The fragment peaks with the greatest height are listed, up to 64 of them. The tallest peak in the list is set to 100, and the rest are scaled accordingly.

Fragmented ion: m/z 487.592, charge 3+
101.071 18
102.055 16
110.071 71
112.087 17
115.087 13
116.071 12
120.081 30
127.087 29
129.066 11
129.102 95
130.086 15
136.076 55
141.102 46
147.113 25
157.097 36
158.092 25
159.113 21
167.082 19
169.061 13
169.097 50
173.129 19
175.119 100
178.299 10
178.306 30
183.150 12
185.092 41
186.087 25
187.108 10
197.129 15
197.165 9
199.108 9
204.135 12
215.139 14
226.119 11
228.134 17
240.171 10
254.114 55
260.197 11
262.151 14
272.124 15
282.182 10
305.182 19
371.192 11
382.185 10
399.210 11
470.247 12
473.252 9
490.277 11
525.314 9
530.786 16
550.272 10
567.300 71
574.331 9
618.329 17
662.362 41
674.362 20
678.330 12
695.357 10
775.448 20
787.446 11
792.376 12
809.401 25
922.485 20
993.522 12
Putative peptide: SPSVPALNQPAHSR
Reliability: 0.99
Other candidates: none close
Mods: none | Formula: C62H101N21O20 | Calculated mass: 1459.7532 Da | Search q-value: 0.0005 | Precursor neutral mass: 1459.754 Da | Stretches of unproven order: S1-P2
Marked peaks: 101.071 Q immonium, 110.071 H immonium, 112.087 R-NH3 immonium, 141.102 int(PA-CO), 157.097 a2, 158.092 y1-NH3, 159.113 int(SV-CO), 167.082 b2-H2O, 169.097 int(PA), 175.119 y1, 185.092 b2, 187.108 int(SV), 197.129 int(VP), 226.119 int(QP), 228.134 int(LN), 254.114 b3-H2O, 262.151 y2, 272.124 b3, 282.182 int(PAL), 371.192 b4, 382.185 y3-NH3, 399.210 y3, 470.247 y4, 550.272 y5-NH3, 567.300 y5, 678.330 y6-NH3, 695.357 y6, 792.376 y7-NH3, 809.401 y7, 922.485 y8, 993.522 y9

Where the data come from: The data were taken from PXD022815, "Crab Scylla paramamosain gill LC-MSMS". This sample is of Scylla paramamosain origin. Digestion was done with trypsin. Acquired on Orbitrap Fusion Lumos with HCD.